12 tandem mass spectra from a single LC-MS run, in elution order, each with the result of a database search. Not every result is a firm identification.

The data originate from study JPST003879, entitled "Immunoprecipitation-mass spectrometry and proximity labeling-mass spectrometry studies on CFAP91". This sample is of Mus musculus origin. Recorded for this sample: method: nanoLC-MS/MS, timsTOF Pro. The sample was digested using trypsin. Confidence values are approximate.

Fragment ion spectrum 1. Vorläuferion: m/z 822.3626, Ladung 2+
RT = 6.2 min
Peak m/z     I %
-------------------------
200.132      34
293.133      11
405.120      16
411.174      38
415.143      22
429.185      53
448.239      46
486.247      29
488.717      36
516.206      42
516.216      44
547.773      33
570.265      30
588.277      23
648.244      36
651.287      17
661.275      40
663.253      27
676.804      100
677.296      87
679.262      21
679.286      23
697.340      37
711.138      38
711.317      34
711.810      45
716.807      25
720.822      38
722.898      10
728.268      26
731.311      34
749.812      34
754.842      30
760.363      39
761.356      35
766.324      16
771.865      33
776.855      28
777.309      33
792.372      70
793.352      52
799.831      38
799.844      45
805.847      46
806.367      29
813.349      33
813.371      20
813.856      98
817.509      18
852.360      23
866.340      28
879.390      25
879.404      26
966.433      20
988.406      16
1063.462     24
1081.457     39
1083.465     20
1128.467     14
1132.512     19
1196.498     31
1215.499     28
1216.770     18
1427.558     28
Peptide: [Carbamidomethyl]-FSHSYLSDSDTEAK, probability 0.60
Neutral mass: 1642.711 Da
Peak identities: 411.17 (b3-H2O); 429.19 (b3); 448.24 (y4); 488.72 (b8-H2O++); 516.22 (b4); 651.29 (a5); 661.28 (b5-H2O); 676.80 (y12++); 679.29 (b5); 711.32 (y13-H2O++); 711.81 (y13-NH3++); 792.37 (b6); 813.35 (precursor-H2O++); 813.86 (precursor-NH3++); 852.36 (y8); 879.40 (b7); 1063.46 (b9-H2O); 1081.46 (b9); 1196.50 (b10)

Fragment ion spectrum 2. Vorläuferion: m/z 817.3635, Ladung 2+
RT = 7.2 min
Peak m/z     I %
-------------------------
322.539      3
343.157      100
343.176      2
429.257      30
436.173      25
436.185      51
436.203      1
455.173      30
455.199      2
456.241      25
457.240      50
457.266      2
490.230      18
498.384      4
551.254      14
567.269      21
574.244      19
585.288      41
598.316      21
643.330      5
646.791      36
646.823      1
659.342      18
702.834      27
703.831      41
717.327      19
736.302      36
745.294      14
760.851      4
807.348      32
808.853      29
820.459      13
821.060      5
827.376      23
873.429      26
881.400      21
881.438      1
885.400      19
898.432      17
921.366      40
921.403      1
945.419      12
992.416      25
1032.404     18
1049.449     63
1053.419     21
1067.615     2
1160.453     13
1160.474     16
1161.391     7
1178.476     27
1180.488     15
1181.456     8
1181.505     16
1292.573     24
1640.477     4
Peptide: [Carbamidomethyl]-GDLLEGANAYHC[Carbamidomethyl]EK, probability 0.55; GD[Carbamidomethyl]LLEGANAYHC[Carbamidomethyl]EK, probability 0.15
Positional isomers that this scan does not fully resolve.
Neutral mass: 1632.712 Da
Peak identities for the leading candidate: 343.16 (b3); 436.19 (y3); 456.24 (b4); 567.27 (b5-H2O); 585.29 (b5); 702.83 (y12++); 736.30 (y5); 807.35 (y6); 808.85 (precursor-NH3++); 827.38 (b8); 881.40 (b9-NH3); 898.43 (b9); 921.40 (y7); 992.42 (y8); 1032.40 (y9-NH3); 1049.45 (y9); 1160.47 (y10-H2O); 1178.48 (y10); 1181.51 (b11-NH3)

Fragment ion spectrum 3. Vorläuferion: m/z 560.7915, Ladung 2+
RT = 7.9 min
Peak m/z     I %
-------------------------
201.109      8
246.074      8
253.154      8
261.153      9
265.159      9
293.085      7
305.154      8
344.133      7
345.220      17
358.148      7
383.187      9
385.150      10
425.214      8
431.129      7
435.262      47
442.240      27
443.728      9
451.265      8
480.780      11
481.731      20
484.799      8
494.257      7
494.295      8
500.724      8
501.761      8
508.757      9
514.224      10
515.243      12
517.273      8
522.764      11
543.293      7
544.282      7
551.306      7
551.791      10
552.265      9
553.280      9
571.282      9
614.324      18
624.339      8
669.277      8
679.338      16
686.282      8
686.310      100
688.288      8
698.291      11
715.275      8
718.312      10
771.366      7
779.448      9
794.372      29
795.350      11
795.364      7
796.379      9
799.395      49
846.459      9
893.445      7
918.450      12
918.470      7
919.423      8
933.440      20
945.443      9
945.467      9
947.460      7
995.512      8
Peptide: [Carbamidomethyl]-LRDEDLFR, probability 0.70
Neutral mass: 1119.568 Da
Peak identities: 425.21 (b3-NH3); 442.24 (b3); 551.79 (precursor-H2O++); 571.28 (b4); 669.28 (b5-NH3); 679.34 (y5); 686.31 (b5); 794.37 (y6); 799.40 (b6); 933.44 (y7-NH3)

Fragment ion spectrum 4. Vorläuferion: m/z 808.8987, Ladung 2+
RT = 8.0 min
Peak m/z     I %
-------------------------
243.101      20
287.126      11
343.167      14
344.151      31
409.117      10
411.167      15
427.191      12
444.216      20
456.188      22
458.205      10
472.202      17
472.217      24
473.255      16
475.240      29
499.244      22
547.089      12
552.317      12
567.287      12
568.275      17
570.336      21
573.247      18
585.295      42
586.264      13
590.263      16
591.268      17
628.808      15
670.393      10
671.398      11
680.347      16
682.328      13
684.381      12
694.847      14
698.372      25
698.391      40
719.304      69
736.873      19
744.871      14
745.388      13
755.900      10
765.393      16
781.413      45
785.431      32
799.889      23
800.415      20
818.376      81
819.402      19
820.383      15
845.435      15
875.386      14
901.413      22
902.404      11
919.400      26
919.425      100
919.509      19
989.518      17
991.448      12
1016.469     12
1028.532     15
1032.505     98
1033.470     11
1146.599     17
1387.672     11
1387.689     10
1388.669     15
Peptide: [Carbamidomethyl]-ATGGQIITVEDHYR, probability 0.85
Mods: carbamidomethylation on the N-terminus
Protein match: Transketolase-like protein 2 (Tktl2, Q9D4D4)
Position in protein: 556-569
Neutral mass: 1615.783 Da
Peak identities: 344.15 (b4); 444.22 (a5); 458.21 (y3-NH3); 472.22 (b5); 475.24 (y3); 567.29 (b6-H2O); 568.28 (b6-NH3); 573.25 (y4-NH3); 585.30 (b6); 590.26 (y4); 628.81 (y10-NH3++); 698.39 (b7); 719.30 (y5); 744.87 (y13++); 781.41 (b8-H2O); 799.89 (precursor-H2O++); 818.38 (y6); 901.41 (y7-H2O); 902.40 (y7-NH3); 919.43 (y7); 1032.51 (y8); 1387.69 (y12)

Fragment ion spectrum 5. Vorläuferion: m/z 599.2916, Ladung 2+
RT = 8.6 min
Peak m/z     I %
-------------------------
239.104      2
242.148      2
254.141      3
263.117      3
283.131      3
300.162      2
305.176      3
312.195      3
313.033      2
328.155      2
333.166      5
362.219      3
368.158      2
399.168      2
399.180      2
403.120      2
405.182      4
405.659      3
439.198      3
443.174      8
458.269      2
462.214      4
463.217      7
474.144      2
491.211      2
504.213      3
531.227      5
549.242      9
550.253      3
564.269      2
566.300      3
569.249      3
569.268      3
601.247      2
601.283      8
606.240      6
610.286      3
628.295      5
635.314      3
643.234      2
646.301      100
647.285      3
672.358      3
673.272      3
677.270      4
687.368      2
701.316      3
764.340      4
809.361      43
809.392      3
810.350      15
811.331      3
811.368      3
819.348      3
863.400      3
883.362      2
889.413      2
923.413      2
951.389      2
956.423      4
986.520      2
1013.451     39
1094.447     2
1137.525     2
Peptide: AIGFYPSEE[Carbamidomethyl]K, probability 0.60; AIGFYPSE[Carbamidomethyl]EK, probability 0.10
Positional isomers that this scan does not fully resolve.
Neutral mass: 1196.569 Da
Peak identities for the leading candidate: 242.15 (b3); 368.16 (internal-GFY); 405.18 (y6++); 462.21 (y3); 531.23 (y4-H2O); 549.24 (y4); 628.30 (y5-H2O); 646.30 (y5); 809.36 (y6); 956.42 (y7); 1013.45 (y8)

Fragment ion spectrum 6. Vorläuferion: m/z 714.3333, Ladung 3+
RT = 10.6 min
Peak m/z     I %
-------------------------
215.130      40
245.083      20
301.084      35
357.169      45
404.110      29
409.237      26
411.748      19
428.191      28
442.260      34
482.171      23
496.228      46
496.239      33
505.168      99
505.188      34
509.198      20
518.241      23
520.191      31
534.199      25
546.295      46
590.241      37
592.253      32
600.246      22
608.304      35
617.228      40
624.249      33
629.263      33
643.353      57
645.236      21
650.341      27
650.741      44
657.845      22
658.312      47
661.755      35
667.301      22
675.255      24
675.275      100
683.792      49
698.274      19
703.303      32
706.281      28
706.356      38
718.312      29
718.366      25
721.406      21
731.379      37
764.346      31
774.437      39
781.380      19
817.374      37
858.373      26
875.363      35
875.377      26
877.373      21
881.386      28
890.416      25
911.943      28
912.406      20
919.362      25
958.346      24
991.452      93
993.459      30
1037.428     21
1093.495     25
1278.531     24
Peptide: [Carbamidomethyl]-C[Carbamidomethyl]TADLGAQYITC[Carbamidomethyl]SPHYVK, probability 0.70
Neutral mass: 2139.978 Da
Peak identities: 409.24 (y3); 496.24 (y8++); 505.17 (b4); 546.30 (y4); 600.25 (b5-H2O); 643.35 (y5); 675.28 (b6); 858.37 (b15-NH3++); 890.42 (y7); 911.94 (y16++); 991.45 (y8); 1037.43 (b9)

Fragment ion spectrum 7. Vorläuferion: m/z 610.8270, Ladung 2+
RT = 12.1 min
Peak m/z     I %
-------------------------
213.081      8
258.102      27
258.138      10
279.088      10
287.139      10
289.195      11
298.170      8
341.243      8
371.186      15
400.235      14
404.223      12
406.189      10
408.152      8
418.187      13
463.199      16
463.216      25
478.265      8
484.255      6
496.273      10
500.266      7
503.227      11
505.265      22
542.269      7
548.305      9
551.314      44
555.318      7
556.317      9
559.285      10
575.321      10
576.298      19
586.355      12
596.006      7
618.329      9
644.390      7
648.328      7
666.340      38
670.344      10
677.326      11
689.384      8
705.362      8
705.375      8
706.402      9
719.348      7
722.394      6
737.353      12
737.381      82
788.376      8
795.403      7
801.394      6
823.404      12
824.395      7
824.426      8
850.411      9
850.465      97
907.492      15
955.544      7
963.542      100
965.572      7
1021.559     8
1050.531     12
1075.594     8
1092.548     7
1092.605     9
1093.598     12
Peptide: [Carbamidomethyl]-AELLADYLQK, probability 0.65; AE[Carbamidomethyl]LLADYLQK, probability 0.05
Positional isomers that this scan does not fully resolve.
Neutral mass: 1219.639 Da
Peak identities for the leading candidate: 371.19 (b3); 463.22 (internal-LADY); 551.31 (y4); 555.32 (b5); 648.33 (y5-H2O); 666.34 (y5); 670.34 (b6); 737.38 (y6); 850.47 (y7); 963.54 (y8); 1092.61 (y9)

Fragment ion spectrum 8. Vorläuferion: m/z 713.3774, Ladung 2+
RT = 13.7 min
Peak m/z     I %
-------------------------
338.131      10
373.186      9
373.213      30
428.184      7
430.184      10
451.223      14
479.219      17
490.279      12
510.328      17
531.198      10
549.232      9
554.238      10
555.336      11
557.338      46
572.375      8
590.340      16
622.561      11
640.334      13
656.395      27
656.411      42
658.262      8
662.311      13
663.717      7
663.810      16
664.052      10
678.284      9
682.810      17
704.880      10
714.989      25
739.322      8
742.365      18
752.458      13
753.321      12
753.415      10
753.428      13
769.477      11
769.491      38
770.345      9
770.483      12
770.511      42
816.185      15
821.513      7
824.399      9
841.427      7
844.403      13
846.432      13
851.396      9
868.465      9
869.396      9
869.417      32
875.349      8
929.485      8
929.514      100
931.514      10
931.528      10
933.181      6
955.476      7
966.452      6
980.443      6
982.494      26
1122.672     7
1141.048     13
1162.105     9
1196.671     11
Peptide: GD[Carbamidomethyl]GPIC[Carbamidomethyl]LVLAPTR, probability 0.20; [Carbamidomethyl]-GDGPIC[Carbamidomethyl]LVLAPTR, probability 0.20
Positional isomers that this scan does not fully resolve.
Neutral mass: 1424.740 Da
Peak identities for the leading candidate: 373.19 (internal-C[Carbamidomethyl]LV); 373.21 (y3); 479.22 (b5-H2O); 557.34 (y5); 590.34 (y11-NH3++); 656.41 (y6); 752.46 (y7-NH3); 769.49 (y7); 770.35 (b7); 851.40 (b8-H2O); 869.42 (b8); 929.51 (y8); 982.49 (b9); 1196.67 (y11)

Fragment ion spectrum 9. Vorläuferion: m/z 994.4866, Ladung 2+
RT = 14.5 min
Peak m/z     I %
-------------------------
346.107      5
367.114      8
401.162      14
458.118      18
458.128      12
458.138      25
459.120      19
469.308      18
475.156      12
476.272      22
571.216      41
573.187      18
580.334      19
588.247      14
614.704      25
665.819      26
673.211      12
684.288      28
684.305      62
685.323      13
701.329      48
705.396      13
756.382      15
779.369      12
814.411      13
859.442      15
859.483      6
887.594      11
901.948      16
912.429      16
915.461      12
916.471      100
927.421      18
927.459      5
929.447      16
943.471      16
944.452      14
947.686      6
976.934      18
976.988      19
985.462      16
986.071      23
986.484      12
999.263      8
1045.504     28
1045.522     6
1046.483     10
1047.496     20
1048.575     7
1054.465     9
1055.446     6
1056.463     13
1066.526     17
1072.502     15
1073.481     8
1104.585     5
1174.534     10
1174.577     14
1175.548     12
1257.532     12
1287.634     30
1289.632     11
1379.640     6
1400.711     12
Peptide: [Carbamidomethyl]-QC[Carbamidomethyl]ELLLEEPDLDSTIR, probability 0.40
Neutral mass: 1986.959 Da
Peak identities: 458.14 (b3-NH3); 475.16 (b3); 571.22 (b4-NH3); 588.25 (b4); 684.31 (b5-NH3); 701.33 (b5); 814.41 (b6); 901.95 (y15++); 915.46 (a7); 916.47 (y8); 943.47 (b7); 985.46 (precursor-H2O++); 1045.52 (y9); 1072.50 (b8); 1174.58 (y10); 1287.63 (y11); 1379.64 (b11-H2O); 1400.71 (y12)

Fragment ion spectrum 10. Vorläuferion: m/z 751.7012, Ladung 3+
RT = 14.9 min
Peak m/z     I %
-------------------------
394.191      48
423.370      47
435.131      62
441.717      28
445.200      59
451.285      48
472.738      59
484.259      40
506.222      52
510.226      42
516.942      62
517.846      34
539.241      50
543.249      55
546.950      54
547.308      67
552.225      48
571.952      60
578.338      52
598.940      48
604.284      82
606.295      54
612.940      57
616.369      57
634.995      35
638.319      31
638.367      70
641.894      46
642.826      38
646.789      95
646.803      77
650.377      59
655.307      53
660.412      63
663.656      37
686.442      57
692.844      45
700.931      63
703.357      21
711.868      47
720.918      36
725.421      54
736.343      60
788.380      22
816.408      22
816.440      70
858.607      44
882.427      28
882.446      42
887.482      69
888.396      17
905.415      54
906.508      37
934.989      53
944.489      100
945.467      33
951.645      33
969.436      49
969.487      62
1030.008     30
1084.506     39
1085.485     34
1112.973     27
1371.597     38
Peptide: [Carbamidomethyl]-YFHVVIAGPQDSPFEGGTFK, probability 0.15; YFH[Carbamidomethyl]VVIAGPQDSPFEGGTFK, probability 0.15
Positional isomers that this scan does not fully resolve.
Neutral mass: 2252.082 Da
Peak identities for the leading candidate: 441.72 (y8++); 604.28 (b4); 638.32 (y6); 642.83 (b11++); 646.79 (y12-NH3++); 655.31 (y12++); 703.36 (b5); 816.41 (y16-H2O++); 816.44 (b6); 882.43 (y8); 887.48 (b7); 944.49 (b8); 969.49 (y9); 1084.51 (y10)

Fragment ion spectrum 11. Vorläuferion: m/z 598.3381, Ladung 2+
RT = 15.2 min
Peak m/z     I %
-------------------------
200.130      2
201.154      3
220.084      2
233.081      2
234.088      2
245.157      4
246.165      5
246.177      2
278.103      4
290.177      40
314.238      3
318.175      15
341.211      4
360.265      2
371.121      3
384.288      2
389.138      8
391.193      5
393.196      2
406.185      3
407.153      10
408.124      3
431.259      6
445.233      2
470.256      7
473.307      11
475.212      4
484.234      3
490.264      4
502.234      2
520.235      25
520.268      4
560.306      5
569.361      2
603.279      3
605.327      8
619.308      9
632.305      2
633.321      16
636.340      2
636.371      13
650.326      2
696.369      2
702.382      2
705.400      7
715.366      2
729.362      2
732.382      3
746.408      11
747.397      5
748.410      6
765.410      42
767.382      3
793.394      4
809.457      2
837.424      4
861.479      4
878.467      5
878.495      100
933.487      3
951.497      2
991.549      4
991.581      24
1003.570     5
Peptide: [Carbamidomethyl]-FLIEYNLVK, probability 0.85
Mods: carbamidomethylation on the N-terminus
Protein match: Cilia- and flagella-associated protein 251 (Cfap251, E9Q743)
Position in protein: 918-926
Neutral mass: 1194.662 Da
Peak identities: 246.18 (y2); 391.19 (internal-YNL); 407.15 (internal-EYN); 431.26 (b3); 473.31 (y4); 490.26 (internal-YNLV); 520.24 (internal-IEYN); 560.31 (b4); 636.37 (y5); 747.40 (y6-H2O); 765.41 (y6); 878.50 (y7); 991.58 (y8)

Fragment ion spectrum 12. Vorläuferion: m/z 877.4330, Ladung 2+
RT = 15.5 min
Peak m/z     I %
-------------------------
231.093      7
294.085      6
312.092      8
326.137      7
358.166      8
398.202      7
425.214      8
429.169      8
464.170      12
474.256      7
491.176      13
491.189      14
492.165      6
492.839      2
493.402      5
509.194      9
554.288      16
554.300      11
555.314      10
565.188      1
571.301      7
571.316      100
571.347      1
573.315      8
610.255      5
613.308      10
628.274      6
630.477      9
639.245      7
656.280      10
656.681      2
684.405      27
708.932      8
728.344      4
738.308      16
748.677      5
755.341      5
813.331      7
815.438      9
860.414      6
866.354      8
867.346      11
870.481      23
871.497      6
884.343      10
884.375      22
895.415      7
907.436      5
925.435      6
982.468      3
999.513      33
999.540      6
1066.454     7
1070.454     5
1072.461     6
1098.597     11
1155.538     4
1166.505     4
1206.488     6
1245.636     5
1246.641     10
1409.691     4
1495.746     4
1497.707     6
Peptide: [Carbamidomethyl]-NSSYFVEWIPNNVK, probability 0.65
Neutral mass: 1752.851 Da
Peak identities: 425.21 (internal-PNNV); 491.19 (b4-H2O); 492.17 (b4-NH3); 509.19 (b4); 554.29 (y5-NH3); 571.32 (y5); 628.27 (a5); 639.25 (b5-NH3); 656.28 (b5); 684.41 (y6); 738.31 (b6-NH3); 755.34 (b6); 866.35 (b7-H2O); 867.35 (b7-NH3); 870.48 (y7); 884.38 (b7); 999.51 (y8); 1070.45 (b8); 1098.60 (y9); 1166.51 (b9-NH3); 1495.75 (y12)